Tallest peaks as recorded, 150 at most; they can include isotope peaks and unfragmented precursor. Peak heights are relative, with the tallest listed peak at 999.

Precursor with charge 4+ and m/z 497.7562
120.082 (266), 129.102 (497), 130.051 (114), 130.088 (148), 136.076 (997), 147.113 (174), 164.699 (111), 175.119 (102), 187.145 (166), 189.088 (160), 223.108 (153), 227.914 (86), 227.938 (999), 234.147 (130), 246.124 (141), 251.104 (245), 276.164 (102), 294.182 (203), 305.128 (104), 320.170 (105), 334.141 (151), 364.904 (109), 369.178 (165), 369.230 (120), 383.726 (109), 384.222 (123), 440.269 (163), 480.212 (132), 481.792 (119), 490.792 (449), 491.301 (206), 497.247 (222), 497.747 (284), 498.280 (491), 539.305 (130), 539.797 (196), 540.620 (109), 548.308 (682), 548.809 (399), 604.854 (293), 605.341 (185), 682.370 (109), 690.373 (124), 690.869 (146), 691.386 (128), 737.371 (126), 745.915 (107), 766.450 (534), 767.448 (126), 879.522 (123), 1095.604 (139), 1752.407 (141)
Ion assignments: 147.113 is y1 +K, 294.182 is y2 +F, 276.164 is y4^2 +KE, 766.450 is y6 +SK, 383.726 is y6^2, 879.522 is y7 +L, 440.269 is y7^2, 490.792 is y8^2 +T, 1095.604 is y9 +D, 548.308 is y9^2, 604.854 is y10^2 +L, 690.373 is y12^2 +GN, 251.104 is b2 +YS, 480.212 is b4 +TQ, 129.102 is y1-18, 130.088 is y1-17, 481.792 is y8-18^2, 539.305 is y9-18^2, 539.797 is y9-17^2, 334.141 is b3-18, 223.108 is a2, 189.088 is ST internal, 120.082 is imm F, 136.076 is imm Y, 548.809 is y9^2 isotope, 690.869 is y12^2 isotope, 767.448 is y6 isotope
Ranking: {"YSTQEGNLDTLSKKEFK": "secure"}
Modifications: none | Molecular formula: C87H138N22O31 | Monoisotopic mass: 1986.9898 Da | Explained intensity: 60% | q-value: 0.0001 | From protein: Protein S100-A9 (S100a9, A0AAX6QA00) | Location: 43-59 | Precursor neutral mass: 1986.996 Da

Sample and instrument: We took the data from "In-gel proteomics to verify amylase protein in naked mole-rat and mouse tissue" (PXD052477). The study's record names Mus musculus and Heterocephalus glaber. Protease used: trypsin. MS instrument: Orbitrap Exploris 480 | fragmentation: HCD.